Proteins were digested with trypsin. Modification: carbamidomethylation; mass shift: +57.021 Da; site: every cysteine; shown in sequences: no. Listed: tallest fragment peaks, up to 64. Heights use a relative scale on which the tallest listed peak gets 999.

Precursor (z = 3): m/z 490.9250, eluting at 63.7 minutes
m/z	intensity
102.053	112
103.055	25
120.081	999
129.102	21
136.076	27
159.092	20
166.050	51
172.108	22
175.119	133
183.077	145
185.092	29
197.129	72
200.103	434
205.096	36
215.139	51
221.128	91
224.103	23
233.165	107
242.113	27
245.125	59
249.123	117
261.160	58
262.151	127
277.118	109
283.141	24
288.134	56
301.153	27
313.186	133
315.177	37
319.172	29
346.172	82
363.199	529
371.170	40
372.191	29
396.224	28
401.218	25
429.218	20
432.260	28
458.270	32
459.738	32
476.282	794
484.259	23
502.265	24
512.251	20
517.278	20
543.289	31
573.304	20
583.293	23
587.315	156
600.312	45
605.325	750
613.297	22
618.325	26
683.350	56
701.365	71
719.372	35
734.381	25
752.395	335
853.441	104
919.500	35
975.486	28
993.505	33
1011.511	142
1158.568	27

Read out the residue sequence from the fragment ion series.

Precursor neutral mass is 1469.753 Da (m/z 490.9250, charge state 3+).

Stepping through the y ions from the C-terminus, beginning from water plus a proton (19.018):
y1 175.119: +156.101 = R
y2 262.151: +87.032 = S
y3 363.199: +101.048 = T
y4 476.282: +113.083 = L/I
y5 605.325: +129.043 = E
y6 752.395: +147.070 = F
y7 853.441: +101.046 = T
y9 1011.511: +158.070 = a gap that fits A + S, or G + T (order open)
MH+ - last y ion: 459.25 = an unread stretch

The b ladder begins at 1.007 (a proton) and is read from the N-terminus:
b2 200.103: +199.096 = a gap that fits A + Q (order open)
b3 313.186: +113.083 = L/I
b5 517.278: +204.092 = a gap that fits F + G (order open)
b6 618.325: +101.047 = T
b7 719.372: +101.047 = T

Given the precursor mass, the b ion at 313.186 and the y ion at 1011.511 break bonds that are 147.07 apart: F
Given the precursor mass, the b ion at 517.278 and the y ion at 1011.511 break bonds that are 57.02 apart: G

Together the steps give [199.096]LFGTTFELTSR, with each open stretch written as its mass. Mass does not tell L from I, so L stands for either.

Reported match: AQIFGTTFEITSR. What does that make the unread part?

AQ weighs 199.096, for the gap of 199.096.
Calculated mass 1469.751 Da; observed 1469.753 Da.

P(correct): 0.99
Assigned peaks: immonium F 120.081, y4 476.282, y5 605.325, y3 363.199, b2 200.103, y6 752.395, y5-H2O 587.315, b2-NH3 183.077, y9 1011.511, b3 313.186, y1 175.119, y2 262.151, int. TF 249.123, int. FE 277.118, int. IF-CO 233.165, y7 853.441, int. TF-CO 221.128, y3-NH3 346.172, int. IT-H2O 197.129, b7-H2O 701.365, y2-NH3 245.125, int. IF 261.160, int. IT 215.139, b6-H2O 600.312, int. FG 205.096, b7 719.372, y9-H2O 993.505, y4-H2O 458.270, b6 618.325, y6-H2O 734.381, a2 172.108, b5 517.278